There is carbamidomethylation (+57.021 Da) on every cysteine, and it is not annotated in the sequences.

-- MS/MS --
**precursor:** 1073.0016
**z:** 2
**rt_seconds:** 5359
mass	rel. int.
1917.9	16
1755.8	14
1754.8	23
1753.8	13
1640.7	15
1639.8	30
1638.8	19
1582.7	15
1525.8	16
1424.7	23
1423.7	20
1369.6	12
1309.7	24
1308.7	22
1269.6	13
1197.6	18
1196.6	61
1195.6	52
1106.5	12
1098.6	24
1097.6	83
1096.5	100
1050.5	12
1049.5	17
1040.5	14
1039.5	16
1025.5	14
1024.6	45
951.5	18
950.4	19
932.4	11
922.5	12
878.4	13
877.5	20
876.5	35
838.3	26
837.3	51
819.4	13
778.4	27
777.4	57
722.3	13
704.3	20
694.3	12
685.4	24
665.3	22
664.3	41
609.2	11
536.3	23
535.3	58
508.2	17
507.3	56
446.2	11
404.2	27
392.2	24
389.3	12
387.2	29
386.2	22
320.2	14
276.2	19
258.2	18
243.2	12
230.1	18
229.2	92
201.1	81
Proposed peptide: PMYDGGTDIVGYVLEMQEK
Estimated probability: 0.99
PTMs: none | Molecular formula: C94H145N21O32S2 | Measured neutral mass: 2143.989 Da | Stretches of unproven order: G5-T7, E18-K19
Annotation: 276.2 [y2], 404.2 [y3], 535.3 [y4], 664.3 [y5], 777.4 [y6], 876.5 [y7], 1039.5 [y8], 1096.5 [y9], 1195.6 [y10], 1308.7 [y11], 1423.7 [y12], 1638.8 [y15], 1753.8 [y16], 1024.6 [y18^2+], 229.2 [b2], 392.2 [b3], 507.3 [b4], 722.3 [b7], 837.3 [b8], 950.4 [b9], 1049.5 [b10], 1106.5 [b11], 1269.6 [b12], 258.2 [y2-H2O], 386.2 [y3-H2O], 387.2 [y3-NH3], 704.3 [b7-H2O], 819.4 [b8-H2O], 932.4 [b9-H2O], 201.1 [a2], 694.3 [a7], 922.5 [a9], 1582.7 [a15], 508.2 [b4 iso1], 665.3 [y5 iso1], 778.4 [y6 iso1], 838.3 [b8 iso1], 1050.5 [b10 iso1], 1097.6 [y9 iso1]

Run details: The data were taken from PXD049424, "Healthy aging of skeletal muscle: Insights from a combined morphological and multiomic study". Source species: Homo sapiens. Sample conditions: material: skeletal muscle biopsy; clinical group: healthy (no neuromuscular disorder); extract: whole tissue protein lysate, tryptic digest. Protease used: trypsin. Recorded with HCD fragmentation (instrument: Orbitrap Fusion Lumos). Low-resolution MS/MS; allow 0.5 m/z on fragment masses.